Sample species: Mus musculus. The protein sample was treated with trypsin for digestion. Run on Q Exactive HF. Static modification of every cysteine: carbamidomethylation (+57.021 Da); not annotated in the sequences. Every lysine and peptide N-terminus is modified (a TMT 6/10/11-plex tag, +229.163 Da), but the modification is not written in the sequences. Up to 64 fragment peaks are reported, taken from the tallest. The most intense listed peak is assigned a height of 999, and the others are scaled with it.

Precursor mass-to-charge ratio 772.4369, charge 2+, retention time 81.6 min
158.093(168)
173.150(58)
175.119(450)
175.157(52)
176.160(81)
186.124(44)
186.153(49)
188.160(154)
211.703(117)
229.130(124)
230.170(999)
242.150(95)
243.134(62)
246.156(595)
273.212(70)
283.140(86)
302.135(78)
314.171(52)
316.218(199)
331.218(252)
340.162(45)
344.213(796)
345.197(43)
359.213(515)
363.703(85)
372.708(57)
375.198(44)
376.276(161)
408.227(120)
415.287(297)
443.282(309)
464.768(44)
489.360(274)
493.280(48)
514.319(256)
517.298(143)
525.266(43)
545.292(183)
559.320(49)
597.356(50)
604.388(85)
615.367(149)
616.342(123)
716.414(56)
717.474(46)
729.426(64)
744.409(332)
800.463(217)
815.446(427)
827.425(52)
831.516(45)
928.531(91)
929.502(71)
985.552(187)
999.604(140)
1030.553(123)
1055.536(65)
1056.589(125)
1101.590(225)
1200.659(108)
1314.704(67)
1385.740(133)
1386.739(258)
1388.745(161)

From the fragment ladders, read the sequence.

For precursor m/z 772.4369 and charge 2+: neutral mass 1542.859 Da.

y ions in order from the C-terminus, measured from water plus a proton (19.018):
y1 175.119: +156.101 = R
y2 246.156: +71.037 = A
y3 375.198: +129.042 = E
y5 559.320: +184.122 = perhaps A + L/I (order unknown)
y6 616.342: +57.022 = G
y7 729.426: +113.084 = L/I
y8 800.463: +71.037 = A
y9 929.502: +129.039 = E
y10 1030.553: +101.051 = T
y11 1101.590: +71.037 = A
y12 1200.659: +99.069 = V
Remaining mass between the last y ion and MH+: 343.21 = N with the terminal +229.16

In the b series, reading runs from the N-terminus and begins at a proton (1.007):
b1 344.213: +343.206 = N with the terminal +229.16
b2 443.282: +99.069 = V
b3 514.319: +71.037 = A
b4 615.367: +101.048 = T
b5 744.409: +129.042 = E
b6 815.446: +71.037 = A
b7 928.531: +113.085 = L/I
b8 985.552: +57.021 = G
b9 1056.589: +71.037 = A

Given the precursor mass, the b ion at 1056.589 and the y ion at 375.198 break bonds that are 113.09 apart: L/I

The matched peptide is NVATEALGALEAR, calculated mass 1542.857 Da. These steps cannot tell L from I.

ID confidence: 99%
Fragment assignments: y1 at 175.119, y2 at 246.156, y3 at 375.198, y5 at 559.320, y6 at 616.342, y7 at 729.426, y8 at 800.463, y9 at 929.502, y10 at 1030.553, y11 at 1101.590, y12 at 1200.659, b1 at 344.213, b2 at 443.282, b3 at 514.319, b4 at 615.367, b5 at 744.409, b6 at 815.446, b7 at 928.531, b8 at 985.552, b9 at 1056.589, y1-17 at 158.093, y2-17 at 229.130, b4-18 at 597.356, a1 at 316.218, a2 at 415.287, a5 at 716.414, internal ALG at 242.150, internal LE at 243.134, internal ATE at 302.135, internal EAL at 314.171, tag ion at 230.170
Apparently also in the isolation window: EWPANLDLK/2 at m/z 772.45, with y1 at 376.276, y2 at 489.360, b2 at 545.292, y3 at 604.388, y4 at 717.474, b5 at 827.425, y5 at 831.516, y7 at 999.604, b7 at 1055.536